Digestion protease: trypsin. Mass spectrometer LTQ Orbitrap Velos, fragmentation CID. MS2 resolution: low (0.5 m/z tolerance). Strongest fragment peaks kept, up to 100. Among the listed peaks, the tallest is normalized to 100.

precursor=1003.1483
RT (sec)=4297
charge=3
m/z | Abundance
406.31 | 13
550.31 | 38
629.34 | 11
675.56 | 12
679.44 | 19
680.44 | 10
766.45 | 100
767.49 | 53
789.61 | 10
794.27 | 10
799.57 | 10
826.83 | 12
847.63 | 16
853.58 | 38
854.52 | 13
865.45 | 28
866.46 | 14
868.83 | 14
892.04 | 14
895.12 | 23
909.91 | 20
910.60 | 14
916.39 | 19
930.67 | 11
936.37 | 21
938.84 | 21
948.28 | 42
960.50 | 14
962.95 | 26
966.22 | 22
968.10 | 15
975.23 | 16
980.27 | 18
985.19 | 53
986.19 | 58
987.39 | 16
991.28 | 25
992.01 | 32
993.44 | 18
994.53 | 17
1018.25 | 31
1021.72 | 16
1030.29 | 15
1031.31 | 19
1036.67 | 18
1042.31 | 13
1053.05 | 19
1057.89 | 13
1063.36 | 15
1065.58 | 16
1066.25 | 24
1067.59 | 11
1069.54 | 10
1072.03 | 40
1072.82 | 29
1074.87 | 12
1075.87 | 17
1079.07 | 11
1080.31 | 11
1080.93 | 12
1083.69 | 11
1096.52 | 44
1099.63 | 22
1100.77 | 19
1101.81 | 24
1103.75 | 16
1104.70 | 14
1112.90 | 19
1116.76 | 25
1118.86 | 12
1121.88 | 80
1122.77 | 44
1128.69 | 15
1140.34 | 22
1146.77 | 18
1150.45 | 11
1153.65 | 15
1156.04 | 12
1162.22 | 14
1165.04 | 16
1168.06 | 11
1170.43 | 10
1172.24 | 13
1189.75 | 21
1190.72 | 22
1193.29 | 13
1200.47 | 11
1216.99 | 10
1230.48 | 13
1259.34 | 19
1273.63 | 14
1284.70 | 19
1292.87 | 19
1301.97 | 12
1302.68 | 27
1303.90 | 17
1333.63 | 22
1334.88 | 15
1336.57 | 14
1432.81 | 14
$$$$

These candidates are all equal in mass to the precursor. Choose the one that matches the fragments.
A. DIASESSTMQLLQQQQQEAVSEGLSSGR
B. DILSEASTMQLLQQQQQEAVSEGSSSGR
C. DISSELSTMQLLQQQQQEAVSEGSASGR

Select B (DILSEASTMQLLQQQQQEAVSEGSSSGR). A count of matched b and y ions gives 3 for A, 20 for B and 1 for C.

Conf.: confident
Ions assigned: 406.31 is y4; 550.31 is y6; 679.44 is y7; 766.45 is y8; 865.45 is y9; 1065.58 is y11; 789.61 is y15++; 853.58 is y16++; 909.91 is y17++; 1096.52 is y20++; 1146.77 is y21++; 1333.63 is y25++; 629.34 is b6; 1302.68 is b12; 1036.67 is b18++; 1072.03 is b19++; 1121.88 is b20++; 1284.70 is b12-H2O; 680.44 is y7 iso1; 767.49 is y8 iso1; 866.46 is y9 iso1